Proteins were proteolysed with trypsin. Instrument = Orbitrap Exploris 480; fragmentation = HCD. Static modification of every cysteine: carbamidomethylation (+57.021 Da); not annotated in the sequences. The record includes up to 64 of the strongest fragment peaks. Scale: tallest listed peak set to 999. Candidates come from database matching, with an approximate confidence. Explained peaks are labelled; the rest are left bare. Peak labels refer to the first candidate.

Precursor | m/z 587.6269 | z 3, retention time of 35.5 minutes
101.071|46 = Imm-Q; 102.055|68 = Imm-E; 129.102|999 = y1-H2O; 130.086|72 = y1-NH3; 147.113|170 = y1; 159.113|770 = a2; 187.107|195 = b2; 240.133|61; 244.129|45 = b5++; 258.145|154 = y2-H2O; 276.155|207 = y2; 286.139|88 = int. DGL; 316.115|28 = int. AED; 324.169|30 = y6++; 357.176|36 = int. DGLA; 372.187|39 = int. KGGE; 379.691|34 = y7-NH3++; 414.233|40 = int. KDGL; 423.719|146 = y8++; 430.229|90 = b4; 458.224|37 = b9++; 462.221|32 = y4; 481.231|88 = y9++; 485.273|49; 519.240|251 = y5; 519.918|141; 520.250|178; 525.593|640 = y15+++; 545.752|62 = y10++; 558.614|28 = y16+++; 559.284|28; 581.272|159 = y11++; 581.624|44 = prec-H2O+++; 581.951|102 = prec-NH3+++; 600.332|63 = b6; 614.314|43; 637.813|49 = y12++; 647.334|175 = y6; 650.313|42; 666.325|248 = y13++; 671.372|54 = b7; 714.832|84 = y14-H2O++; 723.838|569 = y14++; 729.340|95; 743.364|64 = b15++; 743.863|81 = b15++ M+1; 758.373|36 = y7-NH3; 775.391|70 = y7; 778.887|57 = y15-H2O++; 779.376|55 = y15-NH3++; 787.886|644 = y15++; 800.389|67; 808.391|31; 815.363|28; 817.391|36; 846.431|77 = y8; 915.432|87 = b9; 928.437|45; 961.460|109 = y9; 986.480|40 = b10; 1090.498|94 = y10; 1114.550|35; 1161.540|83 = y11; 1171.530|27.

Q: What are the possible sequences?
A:
1. SVKDGLAEDAQKGGEEK (prob. 99%)